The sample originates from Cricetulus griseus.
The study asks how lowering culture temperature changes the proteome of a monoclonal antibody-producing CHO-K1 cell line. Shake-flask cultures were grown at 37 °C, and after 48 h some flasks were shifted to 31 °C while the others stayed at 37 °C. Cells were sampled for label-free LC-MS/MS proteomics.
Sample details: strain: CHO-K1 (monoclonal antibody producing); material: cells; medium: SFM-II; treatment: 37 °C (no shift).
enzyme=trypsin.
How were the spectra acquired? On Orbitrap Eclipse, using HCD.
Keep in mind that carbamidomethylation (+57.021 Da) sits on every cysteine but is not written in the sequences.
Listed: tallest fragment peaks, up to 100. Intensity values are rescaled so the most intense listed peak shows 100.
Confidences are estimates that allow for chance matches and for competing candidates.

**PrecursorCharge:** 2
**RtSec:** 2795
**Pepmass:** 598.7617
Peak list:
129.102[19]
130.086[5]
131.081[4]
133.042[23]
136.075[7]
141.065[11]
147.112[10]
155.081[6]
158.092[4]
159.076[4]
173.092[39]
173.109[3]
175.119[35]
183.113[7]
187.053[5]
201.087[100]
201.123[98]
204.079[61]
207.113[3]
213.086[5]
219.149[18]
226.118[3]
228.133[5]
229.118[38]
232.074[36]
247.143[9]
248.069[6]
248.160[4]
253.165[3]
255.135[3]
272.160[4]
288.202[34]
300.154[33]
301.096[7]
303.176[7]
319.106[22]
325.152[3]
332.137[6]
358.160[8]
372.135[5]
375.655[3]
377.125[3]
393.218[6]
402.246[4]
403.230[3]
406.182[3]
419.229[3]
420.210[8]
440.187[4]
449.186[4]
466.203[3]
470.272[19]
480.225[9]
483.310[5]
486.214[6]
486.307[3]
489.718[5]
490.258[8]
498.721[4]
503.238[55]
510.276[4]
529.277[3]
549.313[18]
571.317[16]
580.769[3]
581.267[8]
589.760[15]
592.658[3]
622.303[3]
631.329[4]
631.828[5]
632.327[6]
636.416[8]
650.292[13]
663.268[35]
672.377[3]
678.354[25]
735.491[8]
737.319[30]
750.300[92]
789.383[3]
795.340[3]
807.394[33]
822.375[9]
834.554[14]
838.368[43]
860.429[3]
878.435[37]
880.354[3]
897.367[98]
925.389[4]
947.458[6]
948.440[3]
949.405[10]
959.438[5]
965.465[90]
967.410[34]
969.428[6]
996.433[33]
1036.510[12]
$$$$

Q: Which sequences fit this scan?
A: AEVFSCPACR (0.99)

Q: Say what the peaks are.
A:
  175.119 y1
  406.182 y3
  503.238 y4
  663.268 y5
  332.137 y5^2
  750.300 y6
  375.655 y6^2
  897.367 y7
  449.186 y7^2
  996.433 y8
  498.721 y8^2
  201.087 b2
  300.154 b3
  158.092 y1-NH3
  486.214 y4-NH3
  440.187 y7-H2O^2
  489.718 y8-H2O^2
  173.092 a2
  272.160 a3
  589.760 precursor-H2O^2
  133.042 imm(C(cam))
Probably mixed in: CASAEEFVQR [z=2] - b2 232.074, y2 303.176, b3 319.106, y3 402.246, y4 549.313, y5 678.354, y6 807.394, y7 878.435, y8 965.465